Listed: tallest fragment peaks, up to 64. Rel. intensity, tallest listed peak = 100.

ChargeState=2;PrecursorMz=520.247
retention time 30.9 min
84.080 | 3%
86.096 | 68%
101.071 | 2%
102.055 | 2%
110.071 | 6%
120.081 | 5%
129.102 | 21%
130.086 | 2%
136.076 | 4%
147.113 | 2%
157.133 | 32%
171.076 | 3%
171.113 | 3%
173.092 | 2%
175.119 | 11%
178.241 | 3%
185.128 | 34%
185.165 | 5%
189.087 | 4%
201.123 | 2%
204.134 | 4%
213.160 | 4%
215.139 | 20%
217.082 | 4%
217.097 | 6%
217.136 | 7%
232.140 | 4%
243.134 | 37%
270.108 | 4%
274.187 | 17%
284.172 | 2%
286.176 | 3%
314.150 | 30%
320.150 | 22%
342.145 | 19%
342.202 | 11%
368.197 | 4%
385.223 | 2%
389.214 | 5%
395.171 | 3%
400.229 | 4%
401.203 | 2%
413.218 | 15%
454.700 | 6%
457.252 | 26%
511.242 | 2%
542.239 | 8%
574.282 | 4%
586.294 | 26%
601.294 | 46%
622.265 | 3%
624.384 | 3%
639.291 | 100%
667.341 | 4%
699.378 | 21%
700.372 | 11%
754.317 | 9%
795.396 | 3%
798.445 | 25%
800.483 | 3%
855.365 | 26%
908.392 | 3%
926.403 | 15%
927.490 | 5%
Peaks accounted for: y1 +R = 175.119, y2 +G = 232.140, y3 +M(+31.99) = 395.171, y4 +F = 542.239, y5 +P = 639.291, y5 2+ = 320.150, y6 +D = 754.317, y7 +T = 855.365, y8 +A = 926.403, b2 +IA = 185.128, b3 +T = 286.176, b4 +D = 401.203, y5-NH3 = 622.265, y8-H2O = 908.392, y8-H2O 2+ = 454.700, a2 = 157.133, p-H2O 2+ = 511.242, int. AT = 173.092, int. TD-CO = 189.087, int. TD = 217.082, imm L/I = 86.096, imm F = 120.081
Rank 1: IATDPFM(+31.99)GR (confidence 90%)
Mods: dioxidation on M7; Chemical formula: C44H70N12O15S; Intensity explained: 46%; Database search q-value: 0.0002; From protein: Elongation factor G (fusA, A0A0S3UJJ2); Protein's organism: Prevotella intermedia; Neutral mass: 1038.479 Da; Residues the ladder does not order: none

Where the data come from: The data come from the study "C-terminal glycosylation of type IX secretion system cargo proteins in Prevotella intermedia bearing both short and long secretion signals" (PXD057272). The sample originates from Prevotella intermedia ATCC 25611 = DSM 20706. Sample details: strain: ATCC 25611; medium: brain-heart infusion and tryptic soy broth with hemin, vitamin K and cysteine; time: 24 h growth. Digestion: trypsin. The spectra were recorded on Orbitrap Fusion Lumos.